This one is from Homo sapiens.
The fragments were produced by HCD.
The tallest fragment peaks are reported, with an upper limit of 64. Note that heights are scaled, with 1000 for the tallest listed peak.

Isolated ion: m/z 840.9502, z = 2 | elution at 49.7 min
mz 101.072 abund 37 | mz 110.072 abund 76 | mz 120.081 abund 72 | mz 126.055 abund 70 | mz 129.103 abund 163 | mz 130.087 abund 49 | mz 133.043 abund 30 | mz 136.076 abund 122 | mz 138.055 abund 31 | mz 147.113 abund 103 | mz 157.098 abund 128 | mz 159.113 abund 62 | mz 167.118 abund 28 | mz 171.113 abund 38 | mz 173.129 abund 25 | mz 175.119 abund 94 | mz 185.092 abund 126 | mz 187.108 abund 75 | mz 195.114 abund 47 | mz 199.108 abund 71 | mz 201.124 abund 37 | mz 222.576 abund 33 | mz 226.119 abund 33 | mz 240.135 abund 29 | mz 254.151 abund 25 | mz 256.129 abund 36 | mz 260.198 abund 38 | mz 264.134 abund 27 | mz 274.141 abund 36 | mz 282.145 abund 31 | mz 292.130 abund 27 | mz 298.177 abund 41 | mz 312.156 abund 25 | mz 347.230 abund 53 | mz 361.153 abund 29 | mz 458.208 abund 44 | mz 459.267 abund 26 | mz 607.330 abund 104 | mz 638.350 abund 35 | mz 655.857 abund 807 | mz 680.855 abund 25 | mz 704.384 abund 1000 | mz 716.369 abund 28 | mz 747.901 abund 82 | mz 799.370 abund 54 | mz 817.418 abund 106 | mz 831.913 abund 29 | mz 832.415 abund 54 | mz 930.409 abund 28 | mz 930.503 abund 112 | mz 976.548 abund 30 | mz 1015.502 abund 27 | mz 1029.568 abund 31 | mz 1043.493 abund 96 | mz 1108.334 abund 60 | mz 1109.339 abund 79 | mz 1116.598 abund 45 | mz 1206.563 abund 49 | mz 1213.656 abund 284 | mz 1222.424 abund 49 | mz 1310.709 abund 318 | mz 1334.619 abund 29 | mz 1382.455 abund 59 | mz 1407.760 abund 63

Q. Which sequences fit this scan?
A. SVSPPPSVITQENLGR
Estimated probability: 99%
Runners-up: none in contention

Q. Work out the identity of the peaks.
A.
* 175.12 = y1
* 459.27 = y4
* 716.37 = y6
* 817.42 = y7
* 930.50 = y8
* 1029.57 = y9
* 1116.60 = y10
* 1213.66 = y11
* 607.33 = y11^2
* 1310.71 = y12
* 655.86 = y12^2
* 1407.76 = y13
* 704.38 = y13^2
* 747.90 = y14^2
* 187.11 = b2
* 274.14 = b3
* 256.13 = b3-18
* 159.11 = a2
* 157.10 = int SP-28
* 167.12 = int PP-28
* 171.11 = int LG
* 185.09 = int SP
* 195.11 = int PP
* 264.13 = int SPP-18
* 282.15 = int SPP
* 101.07 = imm(Q)

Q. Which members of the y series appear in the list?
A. y1, y4, y6, y7, y8, y9, y10, y11, y12, y13 and y14.